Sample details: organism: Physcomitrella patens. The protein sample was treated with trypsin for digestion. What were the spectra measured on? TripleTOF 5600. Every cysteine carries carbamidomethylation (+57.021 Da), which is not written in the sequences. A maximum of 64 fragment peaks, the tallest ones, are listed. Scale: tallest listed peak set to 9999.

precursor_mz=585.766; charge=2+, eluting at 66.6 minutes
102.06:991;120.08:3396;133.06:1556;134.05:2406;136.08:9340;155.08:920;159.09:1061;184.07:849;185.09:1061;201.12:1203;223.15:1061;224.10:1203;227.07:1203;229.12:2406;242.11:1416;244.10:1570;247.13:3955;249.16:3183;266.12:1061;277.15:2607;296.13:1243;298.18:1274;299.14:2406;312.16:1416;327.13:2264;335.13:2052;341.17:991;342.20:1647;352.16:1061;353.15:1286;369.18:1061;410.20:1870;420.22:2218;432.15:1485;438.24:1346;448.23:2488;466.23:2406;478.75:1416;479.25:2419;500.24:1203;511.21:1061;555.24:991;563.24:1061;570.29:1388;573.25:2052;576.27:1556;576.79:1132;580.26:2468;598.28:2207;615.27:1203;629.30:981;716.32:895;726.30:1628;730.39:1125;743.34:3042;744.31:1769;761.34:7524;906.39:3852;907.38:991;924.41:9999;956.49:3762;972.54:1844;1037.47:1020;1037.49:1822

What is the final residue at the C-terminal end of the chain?
D = aspartate.

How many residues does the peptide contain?
10 residues.

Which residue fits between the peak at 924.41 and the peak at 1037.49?
The step is 113.08; leucine or isoleucine (L/I) has residue mass 113.08 and matches it.

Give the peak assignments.
- 134.05: y1
- 136.08: imm. Y
- 155.08: internal GP
- 201.12: internal SL
- 224.10: internal GPS-H2O
- 229.12: y2-H2O
- 242.11: internal GPS
- 244.10: b2
- 247.13: y2
- 249.16: internal LY-CO
- 277.15: internal LY
- 298.18: internal PSL
- 410.20: y3
- 555.24: y4-H2O
- 573.25: y4
- 598.28: b6
- 743.34: b7-H2O
- 744.31: b7-NH3
- 761.34: b7
- 906.39: b8-H2O
- 907.38: b8-NH3
- 924.41: b8
- 1037.49: b9

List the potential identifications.
#1 DQGPSLYYLD, probability 90%

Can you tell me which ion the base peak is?
The identity of the m/z 924.41 peak is b8: the first 8 residues (DQGPSLYY), charge 1+.

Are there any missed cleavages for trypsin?
None were missed.

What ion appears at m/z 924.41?
That peak, m/z 924.41, is b8: the first 8 residues (DQGPSLYY), charge 1+.